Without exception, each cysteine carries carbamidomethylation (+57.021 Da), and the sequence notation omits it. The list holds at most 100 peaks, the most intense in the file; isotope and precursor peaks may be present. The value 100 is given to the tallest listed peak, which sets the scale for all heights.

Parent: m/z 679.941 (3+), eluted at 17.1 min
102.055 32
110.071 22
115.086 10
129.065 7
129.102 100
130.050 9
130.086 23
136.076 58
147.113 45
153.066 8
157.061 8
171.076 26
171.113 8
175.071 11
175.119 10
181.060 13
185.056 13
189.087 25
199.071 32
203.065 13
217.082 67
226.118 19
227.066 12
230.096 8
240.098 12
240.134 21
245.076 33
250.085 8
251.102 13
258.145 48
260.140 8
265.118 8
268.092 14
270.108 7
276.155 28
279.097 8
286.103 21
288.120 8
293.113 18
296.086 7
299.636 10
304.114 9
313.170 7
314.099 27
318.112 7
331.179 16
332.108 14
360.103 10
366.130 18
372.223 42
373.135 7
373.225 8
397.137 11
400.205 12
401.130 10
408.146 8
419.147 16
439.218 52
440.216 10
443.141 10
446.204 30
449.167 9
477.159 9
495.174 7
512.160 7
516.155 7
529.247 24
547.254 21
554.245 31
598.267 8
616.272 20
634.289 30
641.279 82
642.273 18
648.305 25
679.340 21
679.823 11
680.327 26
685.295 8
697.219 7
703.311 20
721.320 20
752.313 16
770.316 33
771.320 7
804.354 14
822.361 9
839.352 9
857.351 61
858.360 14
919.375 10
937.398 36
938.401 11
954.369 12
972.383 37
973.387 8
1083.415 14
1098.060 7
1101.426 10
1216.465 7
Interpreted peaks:
102.055: Imm-E
129.102: y1-H2O
130.086: y1-NH3
136.076: Imm-Y
147.113: y1
157.061: int. SS-H2O
171.076: int. TS-H2O
175.071: int. SS
185.056: int. DS-H2O
189.087: int. TS
199.071: int. DT-H2O
203.065: int. DS
217.082: int. DT
227.066: int. DE-H2O
245.076: int. DE
251.102: int. DY-CO
258.145: y2-H2O
260.140: b2
265.118: int. YE-CO
270.108: int. ADT-H2O
276.155: y2
279.097: int. DY
286.103: int. DTS-H2O
288.120: int. ADT
293.113: int. YE
304.114: int. DTS
313.170: b3-H2O
314.099: int. EDS-H2O
318.112: int. MAD
331.179: b3
332.108: int. EDS
360.103: int. DED
366.130: int. SDY
439.218: y3
446.204: b4
495.174: int. ESDY
529.247: b5-H2O
547.254: b5
554.245: y4
616.272: b6-H2O
634.289: b6
641.279: y5
703.311: b7-H2O
721.320: b7
752.313: y6-H2O
770.316: y6
771.320: y6 iso1
804.354: b8-H2O
822.361: b8
839.352: y7-H2O
857.351: y7
858.360: y7 iso1
919.375: b9-H2O
937.398: b9
938.401: b9 iso1
954.369: y8-H2O
972.383: y8
973.387: y8 iso1
1083.415: y9-H2O
1101.426: y9
1216.465: y10
Ranked matches: {"KMADTSSTDEDSESDYEK": "almost certain, 99%"}
Chemical formula: C80H124N20O40S
Calculated mass: 2036.8004 Da
Backbone bonds with an ion: 16 of 17
Observed mass: 2036.801 Da

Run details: Frag. method: HCD. The peptides are synthetic standards.